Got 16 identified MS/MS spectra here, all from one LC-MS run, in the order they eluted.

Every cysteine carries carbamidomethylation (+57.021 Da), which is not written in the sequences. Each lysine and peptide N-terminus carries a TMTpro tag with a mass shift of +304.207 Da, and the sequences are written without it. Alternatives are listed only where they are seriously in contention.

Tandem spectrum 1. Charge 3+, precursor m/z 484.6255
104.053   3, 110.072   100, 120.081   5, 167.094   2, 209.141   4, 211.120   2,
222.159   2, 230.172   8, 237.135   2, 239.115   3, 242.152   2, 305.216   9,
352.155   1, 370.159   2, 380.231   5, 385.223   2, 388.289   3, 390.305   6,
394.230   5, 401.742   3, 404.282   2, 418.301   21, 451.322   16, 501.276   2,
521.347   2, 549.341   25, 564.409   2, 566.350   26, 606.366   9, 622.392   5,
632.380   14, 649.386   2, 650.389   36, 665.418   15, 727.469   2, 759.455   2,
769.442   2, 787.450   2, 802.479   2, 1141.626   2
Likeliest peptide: LMTHVDK [firm, 99%]
Bond coverage: 6 of 6; Neutral mass: 1450.855 Da
Annotated peaks:
104.05  immonium M
110.07  immonium H
209.14  internal HV-CO
211.12  internal TH-CO
237.14  internal HV
239.12  internal TH
305.22  cleaved tag
370.16  internal MTH
385.22  b4-H2O++
390.31  a1
394.23  b4++
401.74  y4++
418.30  b1
451.32  y1
501.28  b6++
521.35  a2
549.34  b2
566.35  y2
622.39  a3
632.38  b3-H2O
650.39  b3
665.42  y3
759.46  a4
769.44  b4-H2O
787.45  b4
802.48  y4

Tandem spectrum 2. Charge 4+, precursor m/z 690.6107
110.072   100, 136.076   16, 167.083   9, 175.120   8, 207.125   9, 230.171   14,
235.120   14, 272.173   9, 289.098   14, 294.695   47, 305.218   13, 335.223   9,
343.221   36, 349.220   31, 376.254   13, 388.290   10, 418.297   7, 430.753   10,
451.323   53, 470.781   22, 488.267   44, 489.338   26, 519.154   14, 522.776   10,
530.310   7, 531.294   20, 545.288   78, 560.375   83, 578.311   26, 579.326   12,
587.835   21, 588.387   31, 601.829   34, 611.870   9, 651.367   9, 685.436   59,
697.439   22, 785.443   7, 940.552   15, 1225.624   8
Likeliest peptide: ALAHYDNIVCQDDPSAPHK [firm, 99%]
Bond coverage: 13 of 18; Neutral mass: 2758.414 Da
Annotated peaks:
110.07  immonium H
136.08  immonium Y
207.13  internal PH-CO
235.12  internal PH
289.10  internal CQ
294.70  y2++
305.22  cleaved tag
343.22  y3++
349.22  b4++
376.25  b1
430.75  b5++
451.32  y1
470.78  y6++
488.27  b6++
489.34  b2
519.15  internal CQDD
545.29  b7++
560.38  b3
588.39  y2
601.83  b8++
651.37  b9++
685.44  y3
697.44  b4
940.55  y6

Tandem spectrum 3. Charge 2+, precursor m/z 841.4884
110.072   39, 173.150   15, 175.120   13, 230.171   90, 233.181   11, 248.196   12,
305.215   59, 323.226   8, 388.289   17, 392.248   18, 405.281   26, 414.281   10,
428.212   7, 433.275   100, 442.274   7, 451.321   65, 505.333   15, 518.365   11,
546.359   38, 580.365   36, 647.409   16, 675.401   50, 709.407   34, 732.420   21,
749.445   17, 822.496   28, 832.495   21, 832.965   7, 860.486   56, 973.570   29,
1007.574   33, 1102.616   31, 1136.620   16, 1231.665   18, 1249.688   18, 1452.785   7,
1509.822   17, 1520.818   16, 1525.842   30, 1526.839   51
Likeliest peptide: QLEGQLEEK [firm, 99%]
Bond coverage: 8 of 8; Neutral mass: 1680.962 Da
Annotated peaks:
305.22  cleaved tag
405.28  a1
433.28  b1
451.32  y1
518.37  a2
546.36  b2
580.37  y2
647.41  a3
675.40  b3
709.41  y3
732.42  b4
822.50  y4
832.50  parent-H2O++
832.97  parent-NH3++
860.49  b5
973.57  b6
1007.57  y6
1102.62  b7
1136.62  y7
1231.67  b8
1249.69  y8

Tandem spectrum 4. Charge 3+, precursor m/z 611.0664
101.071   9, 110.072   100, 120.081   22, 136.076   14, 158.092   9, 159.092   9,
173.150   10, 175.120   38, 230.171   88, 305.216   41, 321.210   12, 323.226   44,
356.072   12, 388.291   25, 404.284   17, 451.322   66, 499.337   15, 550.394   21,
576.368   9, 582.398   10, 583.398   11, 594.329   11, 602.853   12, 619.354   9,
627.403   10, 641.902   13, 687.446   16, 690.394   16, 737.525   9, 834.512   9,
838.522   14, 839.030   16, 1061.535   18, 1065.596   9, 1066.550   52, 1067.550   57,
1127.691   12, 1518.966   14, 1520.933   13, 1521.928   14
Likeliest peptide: KLFFHVK [firm, 99%]
Bond coverage: 5 of 6; Neutral mass: 1830.177 Da
Annotated peaks:
110.07  immonium H
120.08  immonium F
305.22  cleaved tag
451.32  y1
499.34  b3++
550.39  y2
687.45  y3
737.53  b1
834.51  y4
1127.69  b4-NH3

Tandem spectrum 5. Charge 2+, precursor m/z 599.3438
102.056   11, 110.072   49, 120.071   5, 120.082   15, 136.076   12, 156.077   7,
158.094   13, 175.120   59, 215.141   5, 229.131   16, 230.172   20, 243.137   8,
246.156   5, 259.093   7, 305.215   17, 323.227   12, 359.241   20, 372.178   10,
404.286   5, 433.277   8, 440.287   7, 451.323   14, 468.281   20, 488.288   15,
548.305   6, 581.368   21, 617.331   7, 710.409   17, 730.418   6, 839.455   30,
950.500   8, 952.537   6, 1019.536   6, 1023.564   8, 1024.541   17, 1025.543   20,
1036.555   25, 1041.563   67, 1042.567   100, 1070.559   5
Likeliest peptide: YIEELAR [firm, 99%]
Bond coverage: 6 of 6; Neutral mass: 1196.673 Da
Annotated peaks:
102.06  immonium E
136.08  immonium Y
158.09  y1-NH3
175.12  y1
229.13  y2-NH3
246.16  y2
305.22  cleaved tag
359.24  y3
372.18  internal IEE
440.29  a1
468.28  b1
488.29  y4
581.37  b2
617.33  y5
710.41  b3
730.42  y6
839.46  b4
952.54  b5
1023.56  b6

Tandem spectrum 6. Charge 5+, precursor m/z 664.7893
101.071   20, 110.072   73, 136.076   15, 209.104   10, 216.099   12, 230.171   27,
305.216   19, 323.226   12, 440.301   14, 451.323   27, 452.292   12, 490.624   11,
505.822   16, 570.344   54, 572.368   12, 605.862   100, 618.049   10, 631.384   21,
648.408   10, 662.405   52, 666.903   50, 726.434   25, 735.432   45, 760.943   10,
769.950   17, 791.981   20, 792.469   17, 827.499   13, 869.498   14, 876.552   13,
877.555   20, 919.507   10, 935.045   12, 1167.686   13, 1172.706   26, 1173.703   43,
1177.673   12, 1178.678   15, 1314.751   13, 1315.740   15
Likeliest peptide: KAAMEALQSQALHATSQQPLRK [firm, 99%]
Bond coverage: 13 of 21; Neutral mass: 3318.910 Da
Annotated peaks:
101.07  immonium Q
110.07  immonium H
209.10  internal HA
216.10  internal QS
305.22  cleaved tag
440.30  b3++
451.32  y1
490.62  y10+++
505.82  b4++
570.34  b5++
605.86  b6++
631.38  y8++
662.41  b7++
666.90  y9++
726.43  b8++
735.43  y10++
760.94  b9-H2O++
769.95  b9++
791.98  y11++
827.50  y12++
869.50  b11++
935.05  y14++

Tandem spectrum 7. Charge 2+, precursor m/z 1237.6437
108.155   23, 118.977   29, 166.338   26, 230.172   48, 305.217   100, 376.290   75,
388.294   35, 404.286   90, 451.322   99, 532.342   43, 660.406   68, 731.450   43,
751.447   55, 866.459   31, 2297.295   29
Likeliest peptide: VQQATTENMGLMDNWK [good, 90%]
Bond coverage: 7 of 15; Neutral mass: 2473.273 Da
Annotated peaks:
305.22  cleaved tag
376.29  a1
404.29  b1
451.32  y1
532.34  b2
660.41  b3
731.45  b4
751.45  y3
866.46  y4

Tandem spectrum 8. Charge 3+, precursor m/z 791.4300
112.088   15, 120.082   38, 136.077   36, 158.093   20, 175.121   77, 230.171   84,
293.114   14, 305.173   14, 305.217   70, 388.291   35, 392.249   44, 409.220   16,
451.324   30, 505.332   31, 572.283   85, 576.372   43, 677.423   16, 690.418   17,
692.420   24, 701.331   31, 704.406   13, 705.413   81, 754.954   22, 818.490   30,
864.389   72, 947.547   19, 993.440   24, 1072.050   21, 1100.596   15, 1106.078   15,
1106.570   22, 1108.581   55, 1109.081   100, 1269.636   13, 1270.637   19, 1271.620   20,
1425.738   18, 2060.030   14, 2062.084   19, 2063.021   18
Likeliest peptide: SLAEIEKEYEYSFR [firm, 99%]
Bond coverage: 12 of 13; Neutral mass: 2371.268 Da
Annotated peaks:
112.09  immonium R-NH3
120.08  immonium F
136.08  immonium Y
158.09  y1-NH3
175.12  y1
293.11  internal EY
305.22  cleaved tag
392.25  b1
409.22  y3
505.33  b2
572.28  y4
576.37  b3
690.42  b7++
701.33  y5
705.41  b4
754.95  b8++
818.49  b5
864.39  y6
947.55  b6
993.44  y7
1425.74  y8

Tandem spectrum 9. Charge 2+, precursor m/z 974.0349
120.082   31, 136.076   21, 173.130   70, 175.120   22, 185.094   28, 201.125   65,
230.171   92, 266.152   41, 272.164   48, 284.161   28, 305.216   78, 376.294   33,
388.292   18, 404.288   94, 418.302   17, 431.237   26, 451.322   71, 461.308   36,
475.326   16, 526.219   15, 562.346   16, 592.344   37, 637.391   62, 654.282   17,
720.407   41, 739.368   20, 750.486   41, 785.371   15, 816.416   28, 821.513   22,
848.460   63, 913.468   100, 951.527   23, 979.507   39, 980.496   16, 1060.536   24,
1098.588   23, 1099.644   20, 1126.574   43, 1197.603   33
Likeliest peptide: VGMQQMFALGEK [good, 90%]
Bond coverage: 10 of 11; Neutral mass: 1946.055 Da
Annotated peaks:
120.08  immonium F
305.22  cleaved tag
376.29  a1
404.29  b1
451.32  y1
461.31  b2
562.35  y2-H2O
592.34  b3
637.39  y3
720.41  b4
821.51  y5
848.46  b5
979.51  b6
1098.59  a7
1126.57  b7
1197.60  b8

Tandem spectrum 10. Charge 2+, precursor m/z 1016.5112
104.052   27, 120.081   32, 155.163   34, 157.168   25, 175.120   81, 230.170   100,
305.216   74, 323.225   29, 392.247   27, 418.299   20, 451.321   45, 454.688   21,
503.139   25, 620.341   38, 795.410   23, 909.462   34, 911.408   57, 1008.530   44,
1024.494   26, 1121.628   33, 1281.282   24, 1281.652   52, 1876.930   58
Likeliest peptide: SNNMCIVGGFTQMIR [firm, 99%]
Bond coverage: 8 of 14; Neutral mass: 2031.008 Da
Annotated peaks:
104.05  immonium M
120.08  immonium F
175.12  y1
305.22  cleaved tag
392.25  b1
620.34  b3
795.41  y6
909.46  y8
911.41  b5
1008.53  y9
1024.49  b6
1121.63  y10
1281.65  y11

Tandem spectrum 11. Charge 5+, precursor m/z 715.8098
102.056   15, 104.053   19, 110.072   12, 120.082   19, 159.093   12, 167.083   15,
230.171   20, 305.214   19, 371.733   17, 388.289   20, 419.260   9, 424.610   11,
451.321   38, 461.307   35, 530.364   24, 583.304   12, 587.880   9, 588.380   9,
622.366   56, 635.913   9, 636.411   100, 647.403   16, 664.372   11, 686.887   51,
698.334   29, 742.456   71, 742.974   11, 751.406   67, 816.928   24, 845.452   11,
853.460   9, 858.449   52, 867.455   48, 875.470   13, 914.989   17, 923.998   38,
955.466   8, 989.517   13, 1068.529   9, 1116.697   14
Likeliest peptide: YDDLKEEMTLMLNVPKPGHK [firm, 99%]
Bond coverage: 15 of 19; Neutral mass: 3574.013 Da
Annotated peaks:
102.06  immonium E
104.05  immonium M
110.07  immonium H
305.21  cleaved tag
371.73  y4++
424.61  y6+++
451.32  y1
530.36  internal PK
583.30  b2
587.88  y5++
588.38  y2
622.37  b5++
636.41  y6++
686.89  b6++
698.33  b3
742.46  y4
742.97  y8++
751.41  b7++
816.93  b8++
858.45  b9-H2O++
867.46  b9++
914.99  b10-H2O++
924.00  b10++
989.52  b11++

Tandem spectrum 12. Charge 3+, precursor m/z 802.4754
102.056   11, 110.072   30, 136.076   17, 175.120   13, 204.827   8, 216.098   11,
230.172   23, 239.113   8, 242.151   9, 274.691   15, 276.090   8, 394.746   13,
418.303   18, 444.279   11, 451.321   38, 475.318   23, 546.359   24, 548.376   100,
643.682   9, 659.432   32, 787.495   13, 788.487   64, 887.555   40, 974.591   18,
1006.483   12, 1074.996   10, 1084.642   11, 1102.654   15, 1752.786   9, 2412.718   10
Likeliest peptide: LQLEVSQLEGSLQQPK [firm, 99%]
Bond coverage: 8 of 15; Neutral mass: 2404.404 Da
Annotated peaks:
102.06  immonium E
216.10  internal SQ
242.15  internal QL
274.69  y2++
418.30  b1
451.32  y1
546.36  b2
548.38  y2
788.49  b4
887.56  b5
974.59  b6
1084.64  b7-H2O
1102.65  b7

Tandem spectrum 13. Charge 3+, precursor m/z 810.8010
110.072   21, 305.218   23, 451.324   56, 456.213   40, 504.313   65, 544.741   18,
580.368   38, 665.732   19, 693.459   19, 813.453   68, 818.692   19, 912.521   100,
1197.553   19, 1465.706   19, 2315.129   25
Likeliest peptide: QAPPDVPTAADLVSAIEK [good, 90%]
Bond coverage: 6 of 17; Neutral mass: 2429.381 Da
Annotated peaks:
305.22  cleaved tag
451.32  y1
456.21  internal PTAAD
504.31  b2
580.37  y2
693.46  y3
813.45  b5
912.52  b6

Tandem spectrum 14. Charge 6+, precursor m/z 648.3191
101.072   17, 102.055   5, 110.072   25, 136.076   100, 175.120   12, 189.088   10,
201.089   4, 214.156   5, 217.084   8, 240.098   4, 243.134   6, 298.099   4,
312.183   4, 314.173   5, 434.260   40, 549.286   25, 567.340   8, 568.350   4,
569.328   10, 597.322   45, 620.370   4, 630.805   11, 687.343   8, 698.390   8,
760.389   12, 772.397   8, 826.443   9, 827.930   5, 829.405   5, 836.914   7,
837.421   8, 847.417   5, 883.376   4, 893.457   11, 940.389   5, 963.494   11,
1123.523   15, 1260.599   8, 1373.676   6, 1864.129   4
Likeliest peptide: EYYSEADASHCIQQILEAVLHCHQMGVVHR [firm, 99%]
Bond coverage: 16 of 29; Neutral mass: 3883.871 Da
Annotated peaks:
101.07  immonium Q
102.06  immonium E
110.07  immonium H
136.08  immonium Y
175.12  y1
189.09  internal SE-CO
201.09  internal EA
217.08  internal SE
243.13  internal LE
298.10  internal HC
312.18  y2
314.17  internal LEA
434.26  b1
567.34  y5
569.33  a2
597.32  b2
630.81  y10++
687.34  y11++
698.39  y6
760.39  b3
772.40  y13++
826.44  y7
829.41  b4-H2O
836.91  y14++
837.42  y14++ iso1
847.42  b4
893.46  y15++
963.49  y8
1123.52  y9
1260.60  y10
1373.68  y11

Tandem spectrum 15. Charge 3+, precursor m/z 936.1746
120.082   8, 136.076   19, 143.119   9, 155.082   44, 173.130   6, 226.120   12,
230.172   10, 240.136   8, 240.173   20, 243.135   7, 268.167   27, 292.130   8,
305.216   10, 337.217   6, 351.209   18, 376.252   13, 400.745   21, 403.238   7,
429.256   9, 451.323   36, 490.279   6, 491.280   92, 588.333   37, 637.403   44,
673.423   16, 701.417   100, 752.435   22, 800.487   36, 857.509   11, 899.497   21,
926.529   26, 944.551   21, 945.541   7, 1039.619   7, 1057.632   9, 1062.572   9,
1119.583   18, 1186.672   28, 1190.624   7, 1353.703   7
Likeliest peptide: ADPIVGSLEPGIYAGYFDWK [firm, 99%]
Bond coverage: 17 of 19; Neutral mass: 2805.502 Da
Annotated peaks:
120.08  immonium F
136.08  immonium Y
155.08  internal PG
243.14  internal LE
268.17  internal PGI
292.13  internal YAG
305.22  cleaved tag
376.25  b1
451.32  y1
491.28  b2
588.33  b3
637.40  y2
673.42  a4
701.42  b4
752.44  y3
800.49  b5
857.51  b6
899.50  y4
926.53  b7-H2O
944.55  b7
1039.62  b8-H2O
1057.63  b8
1062.57  y5
1119.58  y6
1186.67  b9
1190.62  y7
1353.70  y8

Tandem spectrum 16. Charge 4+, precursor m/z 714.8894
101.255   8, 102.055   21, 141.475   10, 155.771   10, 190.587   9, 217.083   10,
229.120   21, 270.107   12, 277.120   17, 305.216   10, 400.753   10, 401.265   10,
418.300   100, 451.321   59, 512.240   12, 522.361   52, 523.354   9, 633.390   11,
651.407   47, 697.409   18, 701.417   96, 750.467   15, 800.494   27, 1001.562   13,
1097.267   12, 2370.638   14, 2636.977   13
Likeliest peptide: IPGEVEASEFEMILDAAVEAK [good, 90%]
Bond coverage: 7 of 20; Neutral mass: 2855.528 Da
Annotated peaks:
102.06  immonium E
217.08  internal SE
229.12  internal EV
277.12  internal EF
305.22  cleaved tag
418.30  b1
451.32  y1
512.24  internal PGEVE
522.36  y2
633.39  y3-H2O
651.41  y3
701.42  b4
750.47  y4
800.49  b5

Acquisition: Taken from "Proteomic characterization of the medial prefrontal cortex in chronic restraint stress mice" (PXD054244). Sample: Mus musculus. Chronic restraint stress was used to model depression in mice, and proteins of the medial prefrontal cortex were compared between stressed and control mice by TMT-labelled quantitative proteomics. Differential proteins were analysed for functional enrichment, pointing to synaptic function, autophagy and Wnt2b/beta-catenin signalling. Experimental condition: material: medial prefrontal cortex. Digestion protease: trypsin. MS instrument: Orbitrap Fusion Lumos.